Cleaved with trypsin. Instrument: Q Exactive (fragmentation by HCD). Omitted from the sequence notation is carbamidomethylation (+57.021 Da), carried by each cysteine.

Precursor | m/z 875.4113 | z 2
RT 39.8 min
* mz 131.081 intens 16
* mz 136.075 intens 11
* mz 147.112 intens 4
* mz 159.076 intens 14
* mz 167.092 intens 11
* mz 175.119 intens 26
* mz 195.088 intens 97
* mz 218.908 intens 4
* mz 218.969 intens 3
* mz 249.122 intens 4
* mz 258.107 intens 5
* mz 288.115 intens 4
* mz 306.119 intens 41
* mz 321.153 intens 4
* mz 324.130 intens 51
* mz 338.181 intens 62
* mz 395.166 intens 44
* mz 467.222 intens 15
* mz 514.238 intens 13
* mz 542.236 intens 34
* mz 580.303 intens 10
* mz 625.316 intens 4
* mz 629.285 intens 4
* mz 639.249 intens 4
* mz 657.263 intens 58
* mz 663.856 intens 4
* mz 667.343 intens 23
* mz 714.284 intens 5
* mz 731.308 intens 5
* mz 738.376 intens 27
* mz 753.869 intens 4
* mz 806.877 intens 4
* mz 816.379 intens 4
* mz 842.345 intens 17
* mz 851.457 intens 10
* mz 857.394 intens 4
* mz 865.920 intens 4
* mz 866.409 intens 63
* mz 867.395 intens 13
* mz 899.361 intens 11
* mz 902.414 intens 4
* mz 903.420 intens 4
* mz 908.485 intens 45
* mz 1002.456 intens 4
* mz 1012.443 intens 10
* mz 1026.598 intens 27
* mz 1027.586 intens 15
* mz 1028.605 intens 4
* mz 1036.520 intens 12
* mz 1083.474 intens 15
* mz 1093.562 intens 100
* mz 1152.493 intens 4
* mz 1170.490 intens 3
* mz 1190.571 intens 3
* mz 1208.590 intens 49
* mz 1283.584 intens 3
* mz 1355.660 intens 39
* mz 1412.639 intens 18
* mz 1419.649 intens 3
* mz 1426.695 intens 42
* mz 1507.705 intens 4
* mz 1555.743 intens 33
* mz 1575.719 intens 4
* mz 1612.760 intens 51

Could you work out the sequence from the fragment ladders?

The precursor ion at m/z 875.4113 carries charge 2+, so its neutral mass is 1748.808 Da.

y ions: C-terminus first, starting mass water plus a proton (19.018):
y1 175.119: +156.101 = R
y2 338.181: +163.062 = Y
y3 467.222: +129.041 = E
y4 580.303: +113.081 = L/I
y5 667.343: +87.040 = S
y6 738.376: +71.033 = A
y7 851.457: +113.081 = L/I
y8 908.485: +57.028 = G
y10 1093.562: +185.077 = a gap that fits A + N, or G + Q (order open)
y11 1208.590: +115.028 = tentatively D
y12 1355.660: +147.070 = F
y13 1426.695: +71.035 = A
y14 1555.743: +129.048 = E
y15 1612.760: +57.017 = G
Gap between the last y ion and the whole peptide (MH+): 137.06 = H

The b ladder begins at 1.007 (a proton) and is read from the N-terminus:
b2 195.088: +194.081 = a gap that fits G + H (order open)
b3 324.130: +129.042 = E
b4 395.166: +71.036 = A
b5 542.236: +147.070 = F
b6 657.263: +115.027 = tentatively D
b7 714.284: +57.021 = G
b8 842.345: +128.061 = Q
b9 899.361: +57.016 = G
b10 1012.443: +113.082 = L/I
b11 1083.474: +71.031 = A
b13 1283.584: +200.110 = a gap that fits L/I + S, or T + V (order open)
b14 1412.639: +129.055 = E
b15 1575.719: +163.080 = Y
Step from the last b ion to MH+ less water: 156.09 = R

So far the sequence reads HGEAF[gap 115.027]GQGLASLEYR, with masses in place of the unread parts. Any L could be I.

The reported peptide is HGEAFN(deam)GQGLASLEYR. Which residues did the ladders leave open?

N(deam) accounts for the 115.027 gap (calc. 115.027).
Calculated mass 1748.812 Da; observed 1748.808 Da.

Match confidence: 0.99
Fragment matches: y1 175.12, y2 338.18, y3 467.22, y4 580.30, y5 667.34, y6 738.38, y7 851.46, y8 908.49, y10 1093.56, y11 1208.59, y12 1355.66, y13 1426.70, y14 1555.74, y15 1612.76, y15^2+ 806.88, b2 195.09, b3 324.13, b4 395.17, b5 542.24, b6 657.26, b7 714.28, b8 842.35, b9 899.36, b10 1012.44, b11 1083.47, b13 1283.58, b14 1412.64, b15 1575.72, y2-NH3 321.15, y11-H2O 1190.57, b3-H2O 306.12, b6-H2O 639.25, b12-H2O 1152.49, a2 167.09, a5 514.24, parent-H2O^2+ 866.41, int. AS-CO 131.08, int. AS 159.08, int. GEA 258.11, imm. Y 136.08